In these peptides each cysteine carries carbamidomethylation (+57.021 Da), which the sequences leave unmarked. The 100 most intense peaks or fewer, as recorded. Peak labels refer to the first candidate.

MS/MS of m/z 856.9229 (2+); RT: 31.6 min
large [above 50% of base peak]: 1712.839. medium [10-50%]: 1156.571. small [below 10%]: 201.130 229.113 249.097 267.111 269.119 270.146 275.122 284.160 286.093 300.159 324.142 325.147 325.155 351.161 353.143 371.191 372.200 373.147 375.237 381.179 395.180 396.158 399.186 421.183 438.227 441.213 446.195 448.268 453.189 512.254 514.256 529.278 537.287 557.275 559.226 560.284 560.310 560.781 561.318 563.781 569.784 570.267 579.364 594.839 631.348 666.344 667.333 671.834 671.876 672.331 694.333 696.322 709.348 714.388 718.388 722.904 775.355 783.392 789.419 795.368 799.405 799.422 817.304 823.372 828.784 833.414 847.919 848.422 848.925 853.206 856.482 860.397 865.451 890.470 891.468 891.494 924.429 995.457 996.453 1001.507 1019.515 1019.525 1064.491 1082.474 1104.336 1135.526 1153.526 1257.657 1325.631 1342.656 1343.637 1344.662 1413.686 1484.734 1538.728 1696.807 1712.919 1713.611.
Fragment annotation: 375.24 is y3+ +SLR; 560.31 is y5+ +NA; 631.35 is y6+ +A; 718.39 is y7+ +S; 789.42 is y8+ +A; 890.47 is y9+ +T; 1019.52 is y10+ +E; 1156.57 is y11+ +H; 1342.66 is y12+ +W; 671.83 is y12++; 1413.69 is y13+ +A; 1484.73 is y14+ +A; 799.41 is y15++ +L; 300.16 is b3+ +DLA; 371.19 is b4+ +A; 557.28 is b5+ +W; 694.33 is b6+ +H; 823.37 is b7+ +E; 924.43 is b8+ +T; 995.46 is b9+ +A; 1082.47 is b10+ +S; 1153.53 is b11+ +A; 1538.73 is b15+; 1001.51 is y10-H2O+; 569.78 is y11-H2O++; 570.27 is y11-NH3++; 1325.63 is y12-NH3+; 1064.49 is b10-H2O+; 1135.53 is b11-H2O+; 529.28 is a5+; 847.92 is precursor-H2O++; 1712.84 is precursor+; 395.18 is int. AWH; 453.19 is int. WHE; 561.32 is y5+ M+1; 848.42 is precursor-H2O++ M+1; 848.93 is precursor-H2O++ M+2; 891.47 is y9+ M+1; 996.45 is b9+ M+1
Leading candidate: DLAAWHETASANASLR
Match probability: 99%
Lower-ranked matches: none in contention
Chemical formula: C73H113N23O25; Precursor error: +2.0 ppm; Intensity explained: 83%; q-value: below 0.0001; Protein: ASC-1 homology domain protein (CCNA_00804, A0A0H3C5L6); Location: 99-114; Taxon: Caulobacter vibrioides; Order taken from the database: N12-A13, S14-L15

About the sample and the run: Organism: Caulobacter vibrioides NA1000. The digestion used trypsin. Acquisition was done on timsTOF Pro.